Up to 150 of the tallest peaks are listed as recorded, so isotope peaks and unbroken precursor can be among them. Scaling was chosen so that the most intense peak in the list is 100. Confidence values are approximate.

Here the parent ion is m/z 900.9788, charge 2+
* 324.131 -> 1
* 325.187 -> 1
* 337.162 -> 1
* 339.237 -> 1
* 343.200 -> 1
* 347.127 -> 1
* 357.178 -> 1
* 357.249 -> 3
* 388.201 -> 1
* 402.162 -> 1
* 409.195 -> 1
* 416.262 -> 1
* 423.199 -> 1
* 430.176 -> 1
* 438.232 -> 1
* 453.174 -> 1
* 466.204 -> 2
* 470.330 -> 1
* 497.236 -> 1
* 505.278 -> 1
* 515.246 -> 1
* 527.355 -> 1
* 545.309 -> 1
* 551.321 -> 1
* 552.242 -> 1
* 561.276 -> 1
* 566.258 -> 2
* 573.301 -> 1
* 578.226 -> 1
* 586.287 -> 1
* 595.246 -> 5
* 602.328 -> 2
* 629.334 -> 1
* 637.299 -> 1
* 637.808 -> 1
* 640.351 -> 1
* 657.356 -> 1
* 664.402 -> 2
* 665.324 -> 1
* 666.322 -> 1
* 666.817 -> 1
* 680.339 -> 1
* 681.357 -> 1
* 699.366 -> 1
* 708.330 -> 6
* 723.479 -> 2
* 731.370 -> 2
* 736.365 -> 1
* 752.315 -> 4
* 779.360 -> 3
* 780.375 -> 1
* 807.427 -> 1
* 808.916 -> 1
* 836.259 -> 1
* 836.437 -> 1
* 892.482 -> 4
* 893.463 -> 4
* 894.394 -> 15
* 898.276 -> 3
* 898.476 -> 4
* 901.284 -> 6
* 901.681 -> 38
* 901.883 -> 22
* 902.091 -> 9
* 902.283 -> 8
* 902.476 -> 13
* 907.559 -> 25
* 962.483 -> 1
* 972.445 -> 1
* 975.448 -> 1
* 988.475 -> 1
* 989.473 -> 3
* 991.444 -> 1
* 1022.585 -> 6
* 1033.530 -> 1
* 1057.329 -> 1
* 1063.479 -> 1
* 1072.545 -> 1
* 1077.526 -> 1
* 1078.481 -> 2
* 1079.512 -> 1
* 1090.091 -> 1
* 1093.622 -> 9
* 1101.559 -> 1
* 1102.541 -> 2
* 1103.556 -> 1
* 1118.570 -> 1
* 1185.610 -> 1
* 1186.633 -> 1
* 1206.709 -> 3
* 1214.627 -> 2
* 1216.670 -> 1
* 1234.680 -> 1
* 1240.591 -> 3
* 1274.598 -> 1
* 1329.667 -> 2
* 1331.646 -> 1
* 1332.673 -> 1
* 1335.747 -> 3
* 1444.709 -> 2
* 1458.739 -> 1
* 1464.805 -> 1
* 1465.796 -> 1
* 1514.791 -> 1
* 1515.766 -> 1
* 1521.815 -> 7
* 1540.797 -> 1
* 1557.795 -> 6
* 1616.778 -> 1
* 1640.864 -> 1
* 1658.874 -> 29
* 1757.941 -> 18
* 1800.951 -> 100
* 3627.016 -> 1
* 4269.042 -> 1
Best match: [Carbamyl]-VHGEEIADPSPVGLLPK
Posterior probability: 0.85
Not ruled out: none of these (0.15)
Formula: C80H129N21O26 | Calculated mass: 1799.9418 Da | Cleavages seen: 14 of 16 | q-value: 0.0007 | Neutral mass: 1799.943 Da | Residues the ladder does not order: P11-V12, P16-K17
Identified fragments:
357.25: y3 +LPK
470.33: y4 +L
527.36: y5 +G
723.48: y7 +PV
907.56: y9 +PS
1022.59: y10 +D
1093.62: y11 +A
1206.71: y12 +I
1335.75: y13 +E
1464.81: y14 +E
1521.82: y15 +G
1658.87: y16 +H
337.16: b3 +[Carbamyl]-VHG
466.20: b4 +E
595.25: b5 +E
708.33: b6 +I
779.36: b7 +A
894.39: b8 +D
991.44: b9 +P
1078.48: b10 +S
1274.60: b12 +PV
637.81: b12^2
666.32: b13^2 +G
1444.71: b14 +L
1557.80: b15 +L
339.24: y3-H2O
1640.86: y16-H2O
680.34: a6
1800.95: p
324.13: int(HGE)
438.23: int(PSPVG)
453.17: int(HGEE)
551.32: int(PSPVGL)
666.82: b13^2+i
1465.80: y14+i

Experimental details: Sample from Nematostella vectensis. Protein digestion was performed with trypsin. Data acquired on Q Exactive. Processing: isotope clusters collapsed and converted to charge 1; other peaks left as measured.